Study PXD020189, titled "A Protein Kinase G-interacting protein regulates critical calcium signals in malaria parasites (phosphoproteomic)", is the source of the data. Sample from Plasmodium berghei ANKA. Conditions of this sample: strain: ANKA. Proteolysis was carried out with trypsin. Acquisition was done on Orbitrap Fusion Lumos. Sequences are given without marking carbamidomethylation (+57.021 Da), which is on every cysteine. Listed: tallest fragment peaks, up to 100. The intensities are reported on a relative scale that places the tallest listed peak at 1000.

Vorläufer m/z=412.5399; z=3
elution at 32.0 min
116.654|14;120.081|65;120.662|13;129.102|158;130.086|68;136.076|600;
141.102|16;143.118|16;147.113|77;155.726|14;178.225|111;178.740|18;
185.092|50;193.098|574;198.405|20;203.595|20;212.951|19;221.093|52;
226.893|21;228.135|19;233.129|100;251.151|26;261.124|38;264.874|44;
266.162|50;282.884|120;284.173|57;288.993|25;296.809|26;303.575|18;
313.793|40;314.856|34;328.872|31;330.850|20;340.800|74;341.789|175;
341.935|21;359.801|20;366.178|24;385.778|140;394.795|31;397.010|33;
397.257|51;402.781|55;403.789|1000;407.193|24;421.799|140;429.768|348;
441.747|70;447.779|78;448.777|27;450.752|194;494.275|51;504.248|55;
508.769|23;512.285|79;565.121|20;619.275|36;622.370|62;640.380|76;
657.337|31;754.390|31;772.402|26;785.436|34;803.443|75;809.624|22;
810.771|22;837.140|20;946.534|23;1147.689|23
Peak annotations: {"136.08": "Y immonium", "193.10": "a2+", "450.75": "y7++", "129.10": "y1-H2O+", "512.29": "y4+", "147.11": "y1+", "640.38": "y5+", "803.44": "y6+", "441.75": "y7-H2O++", "130.09": "y1-NH3+", "622.37": "y5-H2O+", "284.17": "y2+", "504.25": "DPYK internal", "221.09": "b2+", "494.28": "y4-H2O+", "397.26": "y3+", "266.16": "y2-H2O+", "785.44": "y6-H2O+", "754.39": "PYKDIH internal", "407.19": "YKD internal", "366.18": "DIH internal"}
Possible peptides:
#1 GYDPYKDIHK	0.99
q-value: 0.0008; Organism: Plasmodium berghei; Order taken from the database: G1-Y2